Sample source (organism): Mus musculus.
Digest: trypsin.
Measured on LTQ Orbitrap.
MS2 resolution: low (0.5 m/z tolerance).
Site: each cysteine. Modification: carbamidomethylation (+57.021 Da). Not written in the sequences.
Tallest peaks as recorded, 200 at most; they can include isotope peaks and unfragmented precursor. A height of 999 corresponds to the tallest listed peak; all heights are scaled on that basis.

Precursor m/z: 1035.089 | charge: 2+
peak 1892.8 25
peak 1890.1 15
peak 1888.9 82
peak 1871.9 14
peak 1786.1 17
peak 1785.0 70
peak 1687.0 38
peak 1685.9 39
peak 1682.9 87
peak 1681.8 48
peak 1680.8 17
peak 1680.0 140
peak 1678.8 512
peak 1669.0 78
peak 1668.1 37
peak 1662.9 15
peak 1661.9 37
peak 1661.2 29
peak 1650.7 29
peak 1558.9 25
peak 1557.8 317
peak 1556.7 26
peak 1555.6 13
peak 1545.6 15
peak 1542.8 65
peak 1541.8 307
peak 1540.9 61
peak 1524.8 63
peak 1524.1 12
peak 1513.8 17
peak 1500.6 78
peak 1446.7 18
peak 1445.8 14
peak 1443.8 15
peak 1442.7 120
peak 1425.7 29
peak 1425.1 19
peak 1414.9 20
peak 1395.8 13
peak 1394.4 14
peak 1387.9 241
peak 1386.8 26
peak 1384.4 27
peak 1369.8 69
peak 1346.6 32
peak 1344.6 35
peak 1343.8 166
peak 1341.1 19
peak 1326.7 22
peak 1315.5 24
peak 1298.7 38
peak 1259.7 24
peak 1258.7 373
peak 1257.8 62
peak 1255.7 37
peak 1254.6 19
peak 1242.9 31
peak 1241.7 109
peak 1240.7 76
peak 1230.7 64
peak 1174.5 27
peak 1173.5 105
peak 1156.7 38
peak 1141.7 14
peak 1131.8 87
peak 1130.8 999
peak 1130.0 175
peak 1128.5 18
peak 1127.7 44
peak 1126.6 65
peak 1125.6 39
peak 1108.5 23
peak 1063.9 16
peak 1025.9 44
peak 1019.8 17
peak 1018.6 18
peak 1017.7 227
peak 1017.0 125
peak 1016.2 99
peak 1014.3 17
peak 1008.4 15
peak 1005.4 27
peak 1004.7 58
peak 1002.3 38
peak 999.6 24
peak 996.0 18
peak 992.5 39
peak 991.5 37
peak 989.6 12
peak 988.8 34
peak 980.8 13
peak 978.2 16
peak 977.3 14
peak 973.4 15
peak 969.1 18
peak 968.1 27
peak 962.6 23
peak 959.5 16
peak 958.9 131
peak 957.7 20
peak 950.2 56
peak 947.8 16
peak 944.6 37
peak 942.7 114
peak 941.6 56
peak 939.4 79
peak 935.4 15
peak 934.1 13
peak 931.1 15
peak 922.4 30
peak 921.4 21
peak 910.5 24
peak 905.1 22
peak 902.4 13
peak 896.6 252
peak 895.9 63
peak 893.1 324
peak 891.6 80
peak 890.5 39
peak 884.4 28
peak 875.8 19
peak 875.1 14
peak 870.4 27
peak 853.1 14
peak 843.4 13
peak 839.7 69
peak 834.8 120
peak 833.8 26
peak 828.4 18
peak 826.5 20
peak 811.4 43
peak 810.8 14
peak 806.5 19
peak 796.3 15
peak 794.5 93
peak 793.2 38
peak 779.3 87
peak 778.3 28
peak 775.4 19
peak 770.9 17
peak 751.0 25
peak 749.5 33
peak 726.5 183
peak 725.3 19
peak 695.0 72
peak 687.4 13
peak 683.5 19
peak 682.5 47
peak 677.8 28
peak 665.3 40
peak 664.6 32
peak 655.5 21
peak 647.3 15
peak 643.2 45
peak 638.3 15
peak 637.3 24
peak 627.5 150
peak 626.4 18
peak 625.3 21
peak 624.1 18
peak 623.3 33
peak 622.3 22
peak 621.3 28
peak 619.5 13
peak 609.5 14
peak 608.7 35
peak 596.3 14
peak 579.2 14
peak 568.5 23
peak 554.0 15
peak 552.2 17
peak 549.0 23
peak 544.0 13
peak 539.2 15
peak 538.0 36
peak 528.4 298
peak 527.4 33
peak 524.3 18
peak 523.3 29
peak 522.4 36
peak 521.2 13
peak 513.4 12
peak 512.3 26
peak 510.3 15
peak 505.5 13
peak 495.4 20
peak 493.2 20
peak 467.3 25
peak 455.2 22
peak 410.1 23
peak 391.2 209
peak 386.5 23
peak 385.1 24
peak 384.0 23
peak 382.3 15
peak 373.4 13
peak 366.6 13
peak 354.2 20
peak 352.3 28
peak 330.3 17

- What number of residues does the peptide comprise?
  The peptide has 19 residues.

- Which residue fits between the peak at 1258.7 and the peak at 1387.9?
  The spacing comes out at 129.2. That corresponds to glutamate (E), residue mass 129.0.

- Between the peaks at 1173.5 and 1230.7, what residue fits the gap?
  Between the peaks lies a gap of 57.2, matching glycine (G), for which the residue mass is 57.0.

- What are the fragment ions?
  * 391.2 = y3
* 512.3 = b5
* 528.4 = y4
* 627.5 = y5
* 665.3 = b7-NH3
* 682.5 = b7
* 683.5 = b7 isotope
* 726.5 = y6
* 779.3 = y14(2+)
* 794.5 = b8-NH3
* 811.4 = b8
* 839.7 = y7
* 893.1 = y16(2+)
* 896.6 = y8
* 921.4 = b9-H2O
* 922.4 = b9-NH3
* 939.4 = b9
* 942.7 = y17(2+)
* 1130.8 = y10
* 1131.8 = y10 isotope
* 1156.7 = b11-NH3
* 1173.5 = b11
* 1174.5 = b11 isotope
* 1230.7 = b12
* 1241.7 = y11-NH3
* 1258.7 = y11
* 1259.7 = y11 isotope
* 1326.7 = b13-NH3
* 1343.8 = b13
* 1344.6 = b13 isotope
* 1369.8 = y12-H2O
* 1387.9 = y12
* 1425.7 = b14-NH3
* 1442.7 = b14
* 1443.8 = b14 isotope
* 1524.8 = b15-NH3
* 1540.9 = y14-NH3
* 1541.8 = b15
* 1542.8 = b15 isotope
* 1557.8 = y14
* 1558.9 = y14 isotope
* 1661.9 = b16-NH3
* 1662.9 = b16-NH3 isotope
* 1678.8 = b16
* 1685.9 = y15
* 1687.0 = y15 isotope
* 1785.0 = y16
* 1786.1 = y16 isotope
* 1888.9 = b18

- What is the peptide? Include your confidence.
  NAVVQGLEQPHGLVVHPLR(+6), 99%

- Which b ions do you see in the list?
  b5, b7, b8, b9, b11, b12, b13, b14, b15, b16 and b18.

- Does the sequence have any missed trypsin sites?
  Zero missed sites.

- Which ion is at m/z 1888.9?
  The peak at m/z 1888.9 is b18: the first 18 residues (NAVVQGLEQPHGLVVHPL), charge 1+.

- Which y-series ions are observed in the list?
  y3, y4, y5, y6, y7, y8, y10, y11, y12, y14, y15, y16 and y17.